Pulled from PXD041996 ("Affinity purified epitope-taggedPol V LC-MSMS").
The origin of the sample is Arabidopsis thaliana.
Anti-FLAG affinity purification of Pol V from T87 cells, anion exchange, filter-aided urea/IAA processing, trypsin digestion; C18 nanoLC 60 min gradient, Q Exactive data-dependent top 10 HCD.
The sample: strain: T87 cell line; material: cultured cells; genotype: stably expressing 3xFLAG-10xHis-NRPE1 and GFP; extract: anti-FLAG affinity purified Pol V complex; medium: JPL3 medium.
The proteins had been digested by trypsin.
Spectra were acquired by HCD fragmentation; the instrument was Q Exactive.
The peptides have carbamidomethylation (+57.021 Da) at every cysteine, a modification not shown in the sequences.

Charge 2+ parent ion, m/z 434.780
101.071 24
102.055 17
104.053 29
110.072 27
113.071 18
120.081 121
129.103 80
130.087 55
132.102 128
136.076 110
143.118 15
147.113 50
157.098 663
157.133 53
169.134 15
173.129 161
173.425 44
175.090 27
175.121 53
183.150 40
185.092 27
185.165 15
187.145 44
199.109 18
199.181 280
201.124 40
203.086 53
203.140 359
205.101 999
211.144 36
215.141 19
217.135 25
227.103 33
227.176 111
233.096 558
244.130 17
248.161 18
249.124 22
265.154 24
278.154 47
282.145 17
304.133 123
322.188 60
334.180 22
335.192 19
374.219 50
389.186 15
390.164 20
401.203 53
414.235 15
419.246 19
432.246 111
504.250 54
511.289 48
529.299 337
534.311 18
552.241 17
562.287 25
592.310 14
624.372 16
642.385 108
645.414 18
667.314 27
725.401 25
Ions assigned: [(147.113, "y1"), (248.161, "y2"), (335.192, "y3"), (432.246, "y4"), (529.299, "y5"), (265.154, "y5++"), (642.385, "y6"), (227.176, "b2"), (129.103, "y1-H2O"), (130.087, "y1-NH3"), (414.235, "y4-H2O"), (511.289, "y5-H2O"), (624.372, "y6-H2O"), (199.181, "a2"), (282.145, "internal PPS")]
Proposed peptide: IILPPSTK
Posterior probability: 99%
Molecular formula: C41H73N9O11; Calculated monoisotopic mass: 867.5430 Da; Explained intensity: 23%; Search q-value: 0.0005; Organism: Arabidopsis thaliana; Neutral mass: 867.545 Da; Stretches of unproven order: none